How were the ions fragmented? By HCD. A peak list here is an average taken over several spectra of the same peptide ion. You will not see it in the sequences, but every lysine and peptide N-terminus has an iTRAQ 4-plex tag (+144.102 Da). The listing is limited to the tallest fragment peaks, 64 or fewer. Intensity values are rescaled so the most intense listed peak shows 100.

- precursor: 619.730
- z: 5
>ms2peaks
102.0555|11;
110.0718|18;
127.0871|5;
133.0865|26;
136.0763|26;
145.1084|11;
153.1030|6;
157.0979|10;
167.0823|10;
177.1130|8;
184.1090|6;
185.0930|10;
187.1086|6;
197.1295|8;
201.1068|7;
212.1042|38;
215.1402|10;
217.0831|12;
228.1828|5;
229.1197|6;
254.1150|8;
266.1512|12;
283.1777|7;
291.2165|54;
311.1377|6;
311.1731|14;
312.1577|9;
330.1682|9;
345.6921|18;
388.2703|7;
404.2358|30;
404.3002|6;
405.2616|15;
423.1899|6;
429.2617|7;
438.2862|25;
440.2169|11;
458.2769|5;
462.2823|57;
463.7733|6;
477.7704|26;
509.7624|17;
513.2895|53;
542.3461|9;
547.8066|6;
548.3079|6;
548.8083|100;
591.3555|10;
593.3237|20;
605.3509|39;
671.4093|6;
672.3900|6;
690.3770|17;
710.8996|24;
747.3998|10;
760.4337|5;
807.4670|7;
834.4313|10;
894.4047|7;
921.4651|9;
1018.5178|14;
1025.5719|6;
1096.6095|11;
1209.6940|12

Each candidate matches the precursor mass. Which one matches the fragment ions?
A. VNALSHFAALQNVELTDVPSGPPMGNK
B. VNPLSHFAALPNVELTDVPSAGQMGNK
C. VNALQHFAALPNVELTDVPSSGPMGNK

Candidate C: VNALQHFAALPNVELTDVPSSGPMGNK. The number of matched b and y ions is 8 for A, 4 for B and 24 for C.

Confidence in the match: near certain, 99%
Ion assignments:
m/z 102.0555: immonium E
m/z 110.0718: immonium H
m/z 145.1084: intact tag
m/z 157.0979: internal PS-CO
m/z 167.0823: internal PS-H2O
m/z 184.1090: internal PN-CO
m/z 185.0930: internal PS
m/z 197.1295: internal VP
m/z 212.1042: internal PN
m/z 215.1402: internal LT
m/z 217.0831: internal TD
m/z 229.1197: internal VE
m/z 291.2165: y1
m/z 311.1731: internal PNV
m/z 312.1577: internal DVP
m/z 330.1682: internal LTD
m/z 345.6921: y5++
m/z 404.2358: b6++
m/z 405.2616: y2
m/z 429.2617: b3
m/z 440.2169: internal PNVE
m/z 462.2823: y3
m/z 477.7704: b7++
m/z 509.7624: y9++
m/z 513.2895: b8++
m/z 542.3461: b4
m/z 548.8083: b9++
m/z 593.3237: y4
m/z 605.3509: b10++
m/z 690.3770: y5
m/z 710.8996: b12++
m/z 747.3998: y6
m/z 760.4337: b13++
m/z 807.4670: b6
m/z 834.4313: y7
m/z 921.4651: y8
m/z 1018.5178: y9
m/z 1025.5719: b8
m/z 1096.6095: b9
m/z 1209.6940: b10